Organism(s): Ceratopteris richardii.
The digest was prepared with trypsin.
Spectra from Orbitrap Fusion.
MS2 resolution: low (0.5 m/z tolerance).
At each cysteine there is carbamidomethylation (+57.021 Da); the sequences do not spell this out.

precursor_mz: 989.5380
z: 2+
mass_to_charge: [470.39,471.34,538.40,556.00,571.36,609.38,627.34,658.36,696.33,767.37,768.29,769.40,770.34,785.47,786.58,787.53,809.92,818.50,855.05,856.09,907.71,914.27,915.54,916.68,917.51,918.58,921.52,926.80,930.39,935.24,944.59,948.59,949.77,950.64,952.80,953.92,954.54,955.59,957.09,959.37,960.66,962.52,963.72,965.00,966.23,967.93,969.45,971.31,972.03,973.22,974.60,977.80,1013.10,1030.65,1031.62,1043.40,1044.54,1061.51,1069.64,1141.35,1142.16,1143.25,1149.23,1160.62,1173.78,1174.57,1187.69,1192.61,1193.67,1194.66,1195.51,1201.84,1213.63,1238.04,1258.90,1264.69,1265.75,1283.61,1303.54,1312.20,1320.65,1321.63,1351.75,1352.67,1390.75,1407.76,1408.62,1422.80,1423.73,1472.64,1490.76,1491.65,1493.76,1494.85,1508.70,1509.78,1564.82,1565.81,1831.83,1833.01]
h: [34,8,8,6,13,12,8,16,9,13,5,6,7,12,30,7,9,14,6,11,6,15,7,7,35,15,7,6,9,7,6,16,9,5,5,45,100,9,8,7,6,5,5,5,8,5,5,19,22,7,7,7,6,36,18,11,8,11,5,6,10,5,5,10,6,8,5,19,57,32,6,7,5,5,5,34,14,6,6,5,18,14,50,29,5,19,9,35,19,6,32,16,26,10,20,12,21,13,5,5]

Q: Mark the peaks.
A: 470.39 y4 | 571.36 y5 | 658.36 y6 | 786.58 y7 | 917.51 y8 | 1030.65 y9 | 1193.67 y10 | 1264.69 y11 | 1351.75 y12 | 1422.80 y13 | 1493.76 y14 | 1564.82 y15 | 627.34 b8 | 785.47 b10 | 948.59 b11 | 1061.51 b12 | 1192.61 b13 | 1320.65 b14 | 1407.76 b15 | 1508.70 b16 | 1831.83 b19 | 769.40 y7-NH3 | 538.40 b7-H2O | 609.38 b8-H2O | 696.33 b9-H2O | 767.37 b10-H2O | 930.39 b11-H2O | 1174.57 b13-H2O | 1390.75 b15-NH3 | 1490.76 b16-H2O | 471.34 y4 iso1 | 768.29 b10-H2O iso1 | 787.53 y7 iso1 | 918.58 y8 iso1 | 949.77 b11 iso1 | 1031.62 y9 iso1 | 1194.66 y10 iso1 | 1265.75 y11 iso1 | 1321.63 b14 iso1 | 1352.67 y12 iso1 | 1408.62 b15 iso1 | 1423.73 y13 iso1 | 1491.65 b16-H2O iso1 | 1494.85 y14 iso1 | 1509.78 b16 iso1 | 1565.81 y15 iso1 | 1833.01 b19 iso1

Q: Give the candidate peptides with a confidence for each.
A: LGSGVAAASAYLMQSTPLIK
Assignment confidence: secure, 99%